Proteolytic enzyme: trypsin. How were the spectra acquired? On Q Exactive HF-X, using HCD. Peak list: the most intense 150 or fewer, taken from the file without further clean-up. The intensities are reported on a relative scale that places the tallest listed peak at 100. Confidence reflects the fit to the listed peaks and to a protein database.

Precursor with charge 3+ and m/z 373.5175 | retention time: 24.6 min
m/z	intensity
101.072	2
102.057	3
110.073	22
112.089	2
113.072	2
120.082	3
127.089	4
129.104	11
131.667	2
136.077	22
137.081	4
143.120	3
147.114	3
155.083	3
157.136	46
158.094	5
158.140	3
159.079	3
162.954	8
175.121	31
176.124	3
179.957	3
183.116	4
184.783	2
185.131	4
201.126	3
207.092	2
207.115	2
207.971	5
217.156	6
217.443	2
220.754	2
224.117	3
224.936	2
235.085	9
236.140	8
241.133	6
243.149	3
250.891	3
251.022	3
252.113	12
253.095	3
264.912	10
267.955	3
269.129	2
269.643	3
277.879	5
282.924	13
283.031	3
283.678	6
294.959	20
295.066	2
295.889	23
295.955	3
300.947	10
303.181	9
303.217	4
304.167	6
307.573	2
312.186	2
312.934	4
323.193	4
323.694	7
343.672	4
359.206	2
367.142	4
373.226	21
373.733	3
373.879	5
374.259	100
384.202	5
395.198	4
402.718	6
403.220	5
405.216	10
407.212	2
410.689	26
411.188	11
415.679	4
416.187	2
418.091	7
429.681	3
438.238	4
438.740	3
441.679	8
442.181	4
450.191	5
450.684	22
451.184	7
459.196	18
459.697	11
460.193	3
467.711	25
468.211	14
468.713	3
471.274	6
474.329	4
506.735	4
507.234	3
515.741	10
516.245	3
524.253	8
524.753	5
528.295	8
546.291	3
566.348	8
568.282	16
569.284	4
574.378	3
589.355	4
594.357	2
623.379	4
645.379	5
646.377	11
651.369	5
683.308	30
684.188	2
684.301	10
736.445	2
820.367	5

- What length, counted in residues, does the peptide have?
  Number of residues: 9.

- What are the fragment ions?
  - a2, 157.136
- y1, 175.121
- y5, 683.308
- y6^2+, 410.689
- y7^2+, 467.711
- immonium Y, 136.077
- immonium H, 110.073
- y7-NH3^2+, 459.196
- y4, 568.282
- y7^2+ 13C, 468.211
- y6^2+ 13C, 411.188
- y7-NH3^2+ 13C, 459.697
- y8-NH3^2+, 515.741
- y3, 405.216
- y8^2+, 524.253
- y2, 304.167
- y1-NH3, 158.094
- y6, 820.367
- y8^2+ 13C, 524.753
- y4 13C, 569.284
- b2, 185.131
- internal NHD, 367.142
- immonium Y 13C, 137.081
- a2 13C, 158.140
- immonium E, 102.057
- y8-NH3^2+ 13C, 516.245
- y7^2+ 13C2, 468.713
- y1 13C, 176.124
- immonium R-NH3, 112.089

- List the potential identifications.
  ALNHDYTER (confident)